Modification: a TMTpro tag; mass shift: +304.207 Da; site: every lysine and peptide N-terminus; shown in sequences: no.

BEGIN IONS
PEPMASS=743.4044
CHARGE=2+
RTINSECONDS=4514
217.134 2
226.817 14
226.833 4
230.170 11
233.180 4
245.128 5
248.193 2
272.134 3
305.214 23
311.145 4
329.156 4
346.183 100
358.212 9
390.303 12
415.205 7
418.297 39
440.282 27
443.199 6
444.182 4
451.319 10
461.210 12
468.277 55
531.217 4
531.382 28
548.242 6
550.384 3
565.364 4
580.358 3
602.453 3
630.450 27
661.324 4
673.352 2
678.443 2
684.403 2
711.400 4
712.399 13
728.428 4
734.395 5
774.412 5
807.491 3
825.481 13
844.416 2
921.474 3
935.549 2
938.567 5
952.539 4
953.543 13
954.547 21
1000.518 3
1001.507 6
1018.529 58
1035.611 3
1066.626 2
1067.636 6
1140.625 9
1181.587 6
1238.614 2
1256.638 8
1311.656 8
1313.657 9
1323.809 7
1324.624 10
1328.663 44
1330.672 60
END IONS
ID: YPFLLSN[Deamidated]GNR - 99%
Modifications: deamidation on N7 | Molecular formula: C62[13C]7H105N15[15N]2O19 | Precursor error: -0.4 ppm | Cleavages seen: 7 of 9 | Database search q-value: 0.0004 | Measured neutral mass: 1484.794 Da
Fragment annotation: 346.183 [y3], 461.210 [y4], 548.242 [y5], 661.324 [y6], 774.412 [y7], 921.474 [y8], 1018.529 [y9], 468.277 [b1], 712.399 [b3], 825.481 [b4], 938.567 [b5], 1140.625 [b7], 272.134 [y2-NH3], 329.156 [y3-NH3], 443.199 [y4-H2O], 444.182 [y4-NH3], 531.217 [y5-NH3], 1000.518 [y9-H2O], 1001.507 [y9-NH3], 440.282 [a1], 684.403 [a3], 734.395 [parent-H2O++], 217.134 [internal-PF-CO], 245.128 [internal-PF], 358.212 [internal-PFL], 673.352 [internal-PFLLSN[Deamidated]], 305.214 [tag ion]

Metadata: Proteins were digested with trypsin. Measured on Orbitrap Fusion Lumos.